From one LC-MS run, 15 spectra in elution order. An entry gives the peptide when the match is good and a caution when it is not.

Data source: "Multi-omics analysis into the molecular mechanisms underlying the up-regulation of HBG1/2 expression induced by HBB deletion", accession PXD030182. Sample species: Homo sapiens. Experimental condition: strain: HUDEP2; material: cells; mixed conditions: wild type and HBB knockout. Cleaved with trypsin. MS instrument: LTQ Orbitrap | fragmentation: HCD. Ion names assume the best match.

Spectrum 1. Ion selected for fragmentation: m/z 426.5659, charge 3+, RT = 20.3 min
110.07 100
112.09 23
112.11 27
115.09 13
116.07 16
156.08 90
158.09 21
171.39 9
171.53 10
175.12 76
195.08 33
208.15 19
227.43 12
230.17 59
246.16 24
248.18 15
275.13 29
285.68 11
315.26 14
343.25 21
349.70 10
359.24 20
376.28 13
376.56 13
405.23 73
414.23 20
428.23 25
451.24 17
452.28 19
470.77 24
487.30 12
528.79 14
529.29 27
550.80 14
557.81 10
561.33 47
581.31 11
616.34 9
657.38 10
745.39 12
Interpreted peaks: 175.12 y1 +R | 246.16 y2 +A | 359.24 y3 +L | 487.30 y4 +Q | 616.34 y5 +E | 745.39 y6 +E | 451.24 y7²⁺ +R | 158.09 y1-NH3 | 405.23 precursor-CH4SO³⁺ | 112.09 imm(R-NH3) | 230.17 whole tag
Best hit: [+229.1629]-M[+15.9949]REEQLAR
Estimated probability: 0.98
Close rivals: none found
PTMs: a TMT 6/10/11-plex tag on the N-terminus and oxidation on M1 | Molecular formula: C49[13C]4H93N16[15N]O17S | Bonds covered: 7 of 7 | Neutral mass: 1276.676 Da | Order not fixed by the main ion series: none

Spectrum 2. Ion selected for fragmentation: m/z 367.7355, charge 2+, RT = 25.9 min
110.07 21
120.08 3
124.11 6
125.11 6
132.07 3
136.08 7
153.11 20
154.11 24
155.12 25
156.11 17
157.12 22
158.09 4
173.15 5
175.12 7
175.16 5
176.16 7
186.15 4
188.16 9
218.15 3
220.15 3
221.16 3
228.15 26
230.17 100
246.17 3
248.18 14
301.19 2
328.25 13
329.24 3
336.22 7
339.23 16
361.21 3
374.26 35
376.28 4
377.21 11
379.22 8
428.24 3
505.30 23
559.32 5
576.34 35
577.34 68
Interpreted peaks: none
Best hit: not identified
Neutral mass: 733.456 Da

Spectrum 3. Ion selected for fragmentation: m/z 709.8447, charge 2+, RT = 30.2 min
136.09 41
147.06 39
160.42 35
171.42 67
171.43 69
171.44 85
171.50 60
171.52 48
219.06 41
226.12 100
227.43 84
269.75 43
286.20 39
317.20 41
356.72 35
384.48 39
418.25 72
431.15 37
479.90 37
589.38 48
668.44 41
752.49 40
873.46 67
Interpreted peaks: none
Best hit: not identified
Neutral mass: 1417.675 Da

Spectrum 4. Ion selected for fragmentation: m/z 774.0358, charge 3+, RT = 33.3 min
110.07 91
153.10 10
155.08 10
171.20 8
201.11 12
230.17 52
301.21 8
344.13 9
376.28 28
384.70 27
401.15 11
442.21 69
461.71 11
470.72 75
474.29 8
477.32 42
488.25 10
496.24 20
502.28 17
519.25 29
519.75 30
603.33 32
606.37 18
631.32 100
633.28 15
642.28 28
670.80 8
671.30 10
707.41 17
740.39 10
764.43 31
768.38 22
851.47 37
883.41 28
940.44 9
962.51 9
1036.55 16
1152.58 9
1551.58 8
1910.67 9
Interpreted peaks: none
Best hit: no confident match
Neutral mass: 2319.086 Da

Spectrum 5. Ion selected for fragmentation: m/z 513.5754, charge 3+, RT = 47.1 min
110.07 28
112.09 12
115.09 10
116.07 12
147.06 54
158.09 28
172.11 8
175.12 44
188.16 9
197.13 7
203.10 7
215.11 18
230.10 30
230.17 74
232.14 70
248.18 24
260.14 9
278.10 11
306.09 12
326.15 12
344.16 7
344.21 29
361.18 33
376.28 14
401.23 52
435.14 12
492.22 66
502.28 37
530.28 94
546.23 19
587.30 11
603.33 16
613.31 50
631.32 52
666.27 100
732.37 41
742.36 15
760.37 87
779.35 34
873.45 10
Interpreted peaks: 175.12 y1 +R | 232.14 y2 +G | 361.18 y3 +E | 492.22 y4 +M | 666.27 y5 +C[+71.0371] | 779.35 y6 +L | 344.21 b1 +[+229.1629]-N | 401.23 b2 +G | 530.28 b3 +E | 631.32 b4 +T | 760.37 b5 +E | 873.45 b6 +L | 158.09 y1-NH3 | 215.11 y2-NH3 | 344.16 y3-NH3 | 613.31 b4-H2O | 742.36 b5-H2O | 502.28 a3 | 603.33 a4 | 732.37 a5 | 278.10 internal-C[+71.0371]M-CO | 306.09 internal-C[+71.0371]M | 435.14 internal-C[+71.0371]ME | 112.09 imm(R-NH3) | 230.17 whole tag
Best hit: [+229.1629]-NGETELC[+71.0371]MEGR
Estimated probability: 0.90
Close rivals: none found
Neutral mass: 1537.704 Da

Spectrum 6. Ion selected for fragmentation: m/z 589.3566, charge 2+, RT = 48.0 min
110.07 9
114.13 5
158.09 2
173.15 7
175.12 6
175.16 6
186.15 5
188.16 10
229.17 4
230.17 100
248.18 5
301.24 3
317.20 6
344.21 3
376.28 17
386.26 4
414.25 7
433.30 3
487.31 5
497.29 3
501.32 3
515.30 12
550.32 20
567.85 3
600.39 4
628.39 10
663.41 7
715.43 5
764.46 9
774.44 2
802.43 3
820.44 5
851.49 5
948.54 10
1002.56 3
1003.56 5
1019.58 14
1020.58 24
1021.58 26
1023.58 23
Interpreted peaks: none
Best hit: unidentified
Neutral mass: 1176.699 Da

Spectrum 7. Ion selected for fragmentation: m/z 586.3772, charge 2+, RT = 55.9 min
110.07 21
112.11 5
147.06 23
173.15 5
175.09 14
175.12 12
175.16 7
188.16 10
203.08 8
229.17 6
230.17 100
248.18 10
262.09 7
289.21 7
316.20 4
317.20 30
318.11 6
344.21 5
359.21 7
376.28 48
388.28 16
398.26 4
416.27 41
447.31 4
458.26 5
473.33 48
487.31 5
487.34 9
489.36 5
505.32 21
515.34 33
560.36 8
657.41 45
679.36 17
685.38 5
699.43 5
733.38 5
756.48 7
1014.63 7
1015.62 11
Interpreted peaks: none
Best hit: unassigned
Neutral mass: 1170.740 Da

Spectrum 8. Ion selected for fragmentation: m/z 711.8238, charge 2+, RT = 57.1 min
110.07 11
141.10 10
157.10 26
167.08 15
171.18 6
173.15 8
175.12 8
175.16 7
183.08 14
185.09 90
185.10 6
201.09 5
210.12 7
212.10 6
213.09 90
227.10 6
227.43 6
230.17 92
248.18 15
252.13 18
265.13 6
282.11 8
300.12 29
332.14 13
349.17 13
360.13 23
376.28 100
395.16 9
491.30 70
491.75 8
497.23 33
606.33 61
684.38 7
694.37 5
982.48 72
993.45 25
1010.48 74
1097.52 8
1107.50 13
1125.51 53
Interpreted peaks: none
Best hit: unidentified
Neutral mass: 1421.633 Da

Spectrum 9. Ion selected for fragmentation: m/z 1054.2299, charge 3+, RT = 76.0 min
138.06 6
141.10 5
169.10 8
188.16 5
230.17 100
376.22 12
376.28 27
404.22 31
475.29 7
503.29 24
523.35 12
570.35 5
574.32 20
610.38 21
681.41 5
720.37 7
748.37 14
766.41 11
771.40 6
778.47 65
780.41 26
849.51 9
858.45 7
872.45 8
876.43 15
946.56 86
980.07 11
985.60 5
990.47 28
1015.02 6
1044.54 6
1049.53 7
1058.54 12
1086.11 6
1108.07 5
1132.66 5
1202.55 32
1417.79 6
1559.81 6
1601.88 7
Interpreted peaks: 376.28 y1 +K[+229.1629] | 523.35 y2 +F | 610.38 y3 +S | 681.41 y4 +A | 778.47 y5 +P | 849.51 y6 +A | 946.56 y7 +P | 1132.66 y9 +SV | 1417.79 y12 +PST | 1601.88 y14 +PS | 980.07 y15²⁺ +K[+229.1629] | 1086.11 y17²⁺ +PD | 404.22 b1 +[+229.1629]-C[+71.0371] | 503.29 b2 +V | 574.32 b3 +A | 748.37 b4 +C[+71.0371] | 876.43 b5 +Q | 990.47 b6 +N | 1202.55 b8 +PD | 1559.81 b9 +K[+229.1629] | 780.41 b9²⁺ | 872.45 b11²⁺ +PS | 1015.02 b14²⁺ +PST | 1058.54 b15²⁺ +S | 1108.07 b16²⁺ +V | 771.40 b9-H2O²⁺ | 1049.53 b15-H2O²⁺ | 376.22 a1 | 475.29 a2 | 720.37 a4 | 141.10 internal-PA-CO | 169.10 internal-PA | 570.35 internal-PDK[+229.1629] | 230.17 whole tag
Best hit: [+229.1629]-C[+71.0371]VAC[+71.0371]QNPDK[+229.1629]PSPSTSVPAPASFK[+229.1629]
Estimated probability: 0.90
Close rivals: none found
Neutral mass: 3159.668 Da

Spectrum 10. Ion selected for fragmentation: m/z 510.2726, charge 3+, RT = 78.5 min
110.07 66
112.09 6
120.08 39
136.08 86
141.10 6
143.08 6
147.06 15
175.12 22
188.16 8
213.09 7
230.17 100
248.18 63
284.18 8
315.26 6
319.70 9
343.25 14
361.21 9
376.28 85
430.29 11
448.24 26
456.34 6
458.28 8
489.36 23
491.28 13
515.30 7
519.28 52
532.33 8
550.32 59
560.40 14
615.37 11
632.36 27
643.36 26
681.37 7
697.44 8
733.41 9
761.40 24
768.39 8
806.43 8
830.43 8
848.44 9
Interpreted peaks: none
Best hit: none found
Neutral mass: 1527.796 Da

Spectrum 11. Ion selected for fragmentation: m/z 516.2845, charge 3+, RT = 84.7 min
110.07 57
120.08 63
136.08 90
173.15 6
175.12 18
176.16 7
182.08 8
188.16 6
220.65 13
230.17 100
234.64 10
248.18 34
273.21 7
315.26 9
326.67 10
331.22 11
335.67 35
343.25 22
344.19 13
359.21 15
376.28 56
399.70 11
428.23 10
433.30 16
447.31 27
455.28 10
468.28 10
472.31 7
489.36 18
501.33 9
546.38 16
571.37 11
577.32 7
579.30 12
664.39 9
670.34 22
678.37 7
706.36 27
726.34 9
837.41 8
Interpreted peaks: none
Best hit: no peptide assigned
Neutral mass: 1545.832 Da

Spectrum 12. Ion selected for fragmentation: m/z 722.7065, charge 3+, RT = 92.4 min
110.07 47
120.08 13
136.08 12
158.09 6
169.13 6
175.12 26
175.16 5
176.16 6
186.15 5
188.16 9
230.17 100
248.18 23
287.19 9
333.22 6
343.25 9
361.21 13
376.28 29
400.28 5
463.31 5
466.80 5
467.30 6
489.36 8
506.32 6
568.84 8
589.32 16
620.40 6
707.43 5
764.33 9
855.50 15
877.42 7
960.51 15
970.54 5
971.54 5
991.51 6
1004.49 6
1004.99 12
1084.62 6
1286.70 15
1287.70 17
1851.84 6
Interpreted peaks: none
Best hit: unknown
Neutral mass: 2165.098 Da

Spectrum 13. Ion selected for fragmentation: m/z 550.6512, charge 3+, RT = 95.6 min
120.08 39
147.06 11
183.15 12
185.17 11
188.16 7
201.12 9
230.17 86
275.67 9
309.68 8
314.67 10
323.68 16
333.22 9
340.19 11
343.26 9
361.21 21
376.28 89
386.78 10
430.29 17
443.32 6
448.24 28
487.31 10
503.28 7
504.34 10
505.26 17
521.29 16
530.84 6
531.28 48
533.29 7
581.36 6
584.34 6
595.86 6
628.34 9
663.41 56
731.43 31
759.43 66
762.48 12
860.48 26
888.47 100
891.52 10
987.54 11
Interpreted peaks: 376.28 y1 +K[+229.1629] | 275.67 y2²⁺ +C[+71.0371] | 663.41 y3 +L | 762.48 y4 +V | 891.52 y5 +E | 361.21 b1 +[+229.1629]-M | 448.24 b2 +S | 759.43 b5 +TPI | 888.47 b6 +E | 987.54 b7 +V | 533.29 y2-NH3 | 531.28 b3-H2O | 628.34 b4-H2O | 333.22 a1 | 521.29 a3 | 731.43 a5 | 860.48 a6 | 340.19 internal-PIE | 230.17 whole tag
Best hit: [+229.1629]-MSTPIEVLC[+71.0371]K[+229.1629]
Estimated probability: 0.90
Close rivals: none found
Neutral mass: 1648.932 Da

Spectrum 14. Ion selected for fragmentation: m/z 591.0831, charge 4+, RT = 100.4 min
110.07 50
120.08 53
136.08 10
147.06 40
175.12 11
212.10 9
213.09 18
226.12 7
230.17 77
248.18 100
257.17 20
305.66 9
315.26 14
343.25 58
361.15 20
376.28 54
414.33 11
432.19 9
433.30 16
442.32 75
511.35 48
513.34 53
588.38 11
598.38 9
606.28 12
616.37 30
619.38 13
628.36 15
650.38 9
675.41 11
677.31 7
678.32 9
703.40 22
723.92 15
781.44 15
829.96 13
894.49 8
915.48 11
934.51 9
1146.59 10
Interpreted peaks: none
Best hit: no reliable match
Neutral mass: 2360.303 Da

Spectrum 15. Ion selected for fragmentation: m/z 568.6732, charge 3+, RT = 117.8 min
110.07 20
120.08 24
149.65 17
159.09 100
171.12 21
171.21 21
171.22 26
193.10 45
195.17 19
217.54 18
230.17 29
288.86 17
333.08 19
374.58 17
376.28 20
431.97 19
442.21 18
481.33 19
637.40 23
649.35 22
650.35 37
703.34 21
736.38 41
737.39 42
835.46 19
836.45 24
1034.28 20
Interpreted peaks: none
Best hit: unidentified
Neutral mass: 1702.998 Da